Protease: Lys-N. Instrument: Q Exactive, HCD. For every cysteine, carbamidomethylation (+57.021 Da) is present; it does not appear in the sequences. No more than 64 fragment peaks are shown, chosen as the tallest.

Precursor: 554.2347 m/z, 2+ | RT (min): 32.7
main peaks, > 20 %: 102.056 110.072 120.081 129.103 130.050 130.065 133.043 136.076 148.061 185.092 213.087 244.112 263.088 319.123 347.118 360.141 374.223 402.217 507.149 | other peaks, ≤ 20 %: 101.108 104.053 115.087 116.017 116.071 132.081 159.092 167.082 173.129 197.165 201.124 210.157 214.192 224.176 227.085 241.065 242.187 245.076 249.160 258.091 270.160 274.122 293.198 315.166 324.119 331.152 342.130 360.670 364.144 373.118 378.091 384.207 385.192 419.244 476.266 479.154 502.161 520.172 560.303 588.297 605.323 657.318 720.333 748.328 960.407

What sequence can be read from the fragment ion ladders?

The precursor at m/z 554.2347 with charge 2+ has a neutral mass of 1106.455 Da.

y series (read from the C-terminus; start 19.018, water plus a proton):
y1 148.061: +129.043 = E
y2 263.088: +115.027 = D
y3 360.141: +97.053 = P
y4 520.172: +160.031 = C(+57.02)
The whole peptide (MH+) lies 587.29 above the last y ion, matching an open gap

b ladder, starting at 1.007 for a proton, read from the N-terminus:
b2 242.187: +241.180 = a mass that would fit K + L/I
b3 402.217: +160.030 = C(+57.02)
b4 588.297: +186.080 = W
b5 748.328: +160.031 = C(+57.02)
b7 960.407: +212.079 = a mass that would fit D + P
Difference between MH+ less water and the last b ion: 129.04 = E

The steps fix {241.180}CWCPDE, where a mass stands for residues that they leave open.

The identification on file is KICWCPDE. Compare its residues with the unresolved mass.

- KI: calculated 241.179, observed 241.180
Peptide mass: 1106.453 Da (calculated).

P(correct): 99%
Ion assignments: 360.141 is y3, 148.061 is y1, 507.149 is int CWC, 263.088 is y2, 102.056 is imm. E, 130.050 is y1-18, 133.043 is imm. C(cam), 402.217 is b3, 374.223 is a3, 342.130 is y3-18, 159.092 is imm. W, 748.328 is b5, 245.076 is y2-18, 720.333 is a5, 373.118 is int CPD, 520.172 is y4, 560.303 is a4, 960.407 is b7, 242.187 is b2, 588.297 is b4, 385.192 is b3-17, 214.192 is a2, 224.176 is b2-18, 502.161 is y4-18, 384.207 is b3-18, 101.108 is a1